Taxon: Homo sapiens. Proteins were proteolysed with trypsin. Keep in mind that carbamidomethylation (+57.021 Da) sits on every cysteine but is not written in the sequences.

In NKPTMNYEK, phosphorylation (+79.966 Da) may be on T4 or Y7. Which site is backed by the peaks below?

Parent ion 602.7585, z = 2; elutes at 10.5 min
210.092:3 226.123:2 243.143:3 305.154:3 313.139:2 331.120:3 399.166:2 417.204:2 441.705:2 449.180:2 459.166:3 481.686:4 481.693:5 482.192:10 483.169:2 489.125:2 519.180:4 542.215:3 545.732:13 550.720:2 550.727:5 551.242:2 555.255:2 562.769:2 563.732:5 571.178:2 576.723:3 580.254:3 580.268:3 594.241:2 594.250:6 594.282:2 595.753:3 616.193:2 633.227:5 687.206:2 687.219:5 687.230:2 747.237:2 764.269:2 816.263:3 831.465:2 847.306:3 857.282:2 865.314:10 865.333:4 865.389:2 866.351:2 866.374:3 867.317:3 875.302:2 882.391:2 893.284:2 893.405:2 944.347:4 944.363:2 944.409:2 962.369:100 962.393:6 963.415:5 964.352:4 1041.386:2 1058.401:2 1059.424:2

The modification is on Y7: NKPTMNY[Phospho]EK. The observation of y3+ at 519.180, y4+ at 633.227 and y5+ at 764.269 is consistent with Y7 and inconsistent with T4.

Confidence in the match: 0.99
Assigned peaks:
- b2-NH3+, 226.123
- b2+, 243.143
- y7++, 481.686
- y3+, 519.180
- y8++, 545.732
- b5-NH3+, 555.255
- p-NH3++, 594.241
- y4-NH3+, 616.193
- y4+, 633.227
- PTMNY[Phospho] internal, 687.219
- y5-NH3+, 747.237
- y5+, 764.269
- PTMNY[Phospho]E internal, 816.263
- y6-H2O+, 847.306
- y6+, 865.314
- y7-H2O+, 944.363
- y7+, 962.369
- b8-NH3+, 1041.386
- b8+, 1058.401